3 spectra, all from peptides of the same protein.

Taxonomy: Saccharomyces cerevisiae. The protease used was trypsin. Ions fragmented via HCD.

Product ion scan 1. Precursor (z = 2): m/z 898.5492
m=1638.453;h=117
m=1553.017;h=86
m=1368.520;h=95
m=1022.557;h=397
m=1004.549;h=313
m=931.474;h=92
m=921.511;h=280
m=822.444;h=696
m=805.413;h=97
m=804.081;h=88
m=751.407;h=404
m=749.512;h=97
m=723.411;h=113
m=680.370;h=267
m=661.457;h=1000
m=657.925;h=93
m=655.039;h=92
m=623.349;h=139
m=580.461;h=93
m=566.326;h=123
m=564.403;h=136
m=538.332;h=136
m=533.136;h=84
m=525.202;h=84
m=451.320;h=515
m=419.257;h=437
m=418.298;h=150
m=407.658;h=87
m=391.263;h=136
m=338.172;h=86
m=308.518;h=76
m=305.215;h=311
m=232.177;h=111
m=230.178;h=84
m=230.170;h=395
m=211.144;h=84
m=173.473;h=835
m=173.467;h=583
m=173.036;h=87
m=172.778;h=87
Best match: (itraq8)-NFGGAAVTIPLK(itraq8)
Probability correct: 0.99
Matched peaks: 451.320 is y1 | 564.403 is y2 | 661.457 is y3 | 419.257 is b1 | 566.326 is b2 | 623.349 is b3 | 680.370 is b4 | 751.407 is b5 | 822.444 is b6 | 921.511 is b7 | 1022.557 is b8 | 805.413 is b6-NH3 | 1004.549 is b8-H2O | 391.263 is a1 | 538.332 is a2 | 723.411 is a5 | 211.144 is int IP | 305.215 is whole tag

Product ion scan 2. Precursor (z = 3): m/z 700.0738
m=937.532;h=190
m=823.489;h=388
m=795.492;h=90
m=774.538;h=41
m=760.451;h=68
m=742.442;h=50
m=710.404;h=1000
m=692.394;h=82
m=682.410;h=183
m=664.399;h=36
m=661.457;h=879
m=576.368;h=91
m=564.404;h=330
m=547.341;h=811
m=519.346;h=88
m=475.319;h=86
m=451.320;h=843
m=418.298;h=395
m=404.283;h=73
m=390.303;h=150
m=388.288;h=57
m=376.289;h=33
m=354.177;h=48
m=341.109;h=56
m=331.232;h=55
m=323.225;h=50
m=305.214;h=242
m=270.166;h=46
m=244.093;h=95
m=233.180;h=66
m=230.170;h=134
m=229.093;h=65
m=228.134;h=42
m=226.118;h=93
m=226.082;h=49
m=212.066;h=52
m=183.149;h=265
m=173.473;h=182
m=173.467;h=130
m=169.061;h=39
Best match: (itraq8)-IEYLNNEGSLPIK(itraq8)
Probability correct: 0.99
Matched peaks: 451.320 is y1 | 564.404 is y2 | 661.457 is y3 | 331.232 is y3^2+ | 774.538 is y4 | 418.298 is b1 | 547.341 is b2 | 710.404 is b3 | 823.489 is b4 | 937.532 is b5 | 692.394 is b3-H2O | 390.303 is a1 | 519.346 is a2 | 682.410 is a3 | 795.492 is a4 | 226.082 is int NE-H2O | 228.134 is int LN | 229.093 is int NN | 244.093 is int NE | 305.214 is whole tag

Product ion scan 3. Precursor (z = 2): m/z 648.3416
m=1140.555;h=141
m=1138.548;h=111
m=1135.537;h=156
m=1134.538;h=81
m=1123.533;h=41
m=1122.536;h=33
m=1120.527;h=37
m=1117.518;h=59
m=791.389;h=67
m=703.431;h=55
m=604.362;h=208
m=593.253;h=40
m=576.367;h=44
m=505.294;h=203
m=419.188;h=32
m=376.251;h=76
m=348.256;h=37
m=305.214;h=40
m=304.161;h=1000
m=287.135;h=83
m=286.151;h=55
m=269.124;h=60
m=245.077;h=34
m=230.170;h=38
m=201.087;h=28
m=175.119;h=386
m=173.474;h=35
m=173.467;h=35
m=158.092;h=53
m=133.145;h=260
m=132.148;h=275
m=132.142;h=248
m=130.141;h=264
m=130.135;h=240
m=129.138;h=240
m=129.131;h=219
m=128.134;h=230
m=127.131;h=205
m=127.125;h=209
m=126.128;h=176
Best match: (itraq8)-AEVVSSDER
Probability correct: 0.99
Matched peaks: 175.119 is y1 | 304.161 is y2 | 419.188 is y3 | 593.253 is y5 | 791.389 is y7 | 376.251 is b1 | 505.294 is b2 | 604.362 is b3 | 703.431 is b4 | 158.092 is y1-NH3 | 286.151 is y2-H2O | 287.135 is y2-NH3 | 348.256 is a1 | 576.367 is a3 | 245.077 is int DE | 305.214 is whole tag

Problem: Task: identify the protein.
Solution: Pentafunctional AROM polypeptide (ARO1, P08566).